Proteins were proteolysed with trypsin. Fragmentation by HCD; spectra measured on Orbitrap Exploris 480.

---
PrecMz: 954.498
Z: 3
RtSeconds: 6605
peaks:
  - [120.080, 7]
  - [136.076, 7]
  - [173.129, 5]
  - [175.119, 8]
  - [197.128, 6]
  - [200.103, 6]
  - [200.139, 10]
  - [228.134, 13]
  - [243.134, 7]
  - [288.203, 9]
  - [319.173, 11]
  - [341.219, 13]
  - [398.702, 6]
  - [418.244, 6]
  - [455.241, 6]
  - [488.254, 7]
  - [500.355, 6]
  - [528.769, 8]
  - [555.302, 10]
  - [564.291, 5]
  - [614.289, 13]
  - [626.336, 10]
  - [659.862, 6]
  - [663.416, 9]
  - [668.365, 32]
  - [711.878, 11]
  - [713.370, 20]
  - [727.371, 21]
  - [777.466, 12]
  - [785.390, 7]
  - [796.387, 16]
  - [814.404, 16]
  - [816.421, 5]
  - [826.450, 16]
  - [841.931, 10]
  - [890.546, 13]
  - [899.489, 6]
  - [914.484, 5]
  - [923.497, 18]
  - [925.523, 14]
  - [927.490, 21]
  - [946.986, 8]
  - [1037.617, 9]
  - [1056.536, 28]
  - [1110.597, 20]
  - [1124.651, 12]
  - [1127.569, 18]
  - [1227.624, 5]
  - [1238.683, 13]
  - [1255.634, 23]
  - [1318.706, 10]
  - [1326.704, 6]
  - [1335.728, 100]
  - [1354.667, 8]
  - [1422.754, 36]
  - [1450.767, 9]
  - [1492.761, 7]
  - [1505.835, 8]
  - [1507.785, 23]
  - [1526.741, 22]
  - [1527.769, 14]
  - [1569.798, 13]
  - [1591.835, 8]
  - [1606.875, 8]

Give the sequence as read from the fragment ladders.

In neutral form, the 3+ precursor at m/z 954.498 has a mass of 2860.472 Da.

y ladder, read from the C-terminal end, beginning with water plus a proton (19.018):
y1 175.119: +156.101 = R
y2 288.203: +113.084 = L/I
y4 500.355: +212.152 = a gap that could be L/I + V
y5 663.416: +163.061 = Y
y6 777.466: +114.050 = N
y7 890.546: +113.080 = L/I
y8 1037.617: +147.071 = F
y9 1124.651: +87.034 = S
y10 1238.683: +114.032 = N
y11 1335.728: +97.045 = P
y12 1450.767: +115.039 = D
y13 1507.785: +57.018 = G
From the final y ion to the full peptide (MH+): 1353.69 = a gap of unknown composition

Take a proton (1.007) as the start and read the b series from the N-terminus:
b ion 614.289: +613.282 = a gap of unknown composition
b ion 727.371: +113.082 = L/I
b ion 814.404: +87.033 = S
b ion 927.490: +113.086 = L/I
b ion 1056.536: +129.046 = E
b ion 1127.569: +71.033 = A
b ion 1255.634: +128.065 = Q
b ion 1526.741: +271.107 = a gap of unknown composition

b 1255.634 plus y 1507.785 differs from the neutral mass plus two protons by 99.07 = V

Combined: <613.282>LSLEAQVGDPNSFLNY<212.152>LR. These steps give only the mass of each gap. L is written for L/I.

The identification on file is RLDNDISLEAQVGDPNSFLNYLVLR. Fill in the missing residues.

Gap 613.282 -> RLDND (613.282)
Gap 212.152 -> LV (212.152)
Whole peptide: calculated 2860.472 Da, measured 2860.472.

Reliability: near certain, 99%
Annotated peaks: 1335.728 = y_11, 668.365 = y_11^2+, 1056.536 = b_9, 1507.785 = y_13, 1255.634 = b_11, 1526.741 = b_14, 927.490 = b_8, 727.371 = b_6, 1127.569 = b_10, 796.387 = b_7-18, 814.404 = b_7, 890.546 = y_7, 614.289 = b_5, 228.134 = QV internal, 1238.683 = y_10, 1124.651 = y_9, 777.466 = y_6, 1318.706 = y_11-17, 200.139 = QV-28 internal, 1450.767 = y_12, 1037.617 = y_8, 288.203 = y_2, 663.416 = y_5, 528.769 = b_9^2+, 1606.875 = y_14, 175.119 = y_1, 243.134 = LE internal, 120.080 = imm F, 136.076 = imm Y, 398.702 = b_7-18^2+, 500.355 = y_4, 659.862 = y_11-17^2+, 455.241 = b_8-18^2+, 200.103 = AQ internal, 899.489 = a_8, 1227.624 = a_11, 564.291 = b_10^2+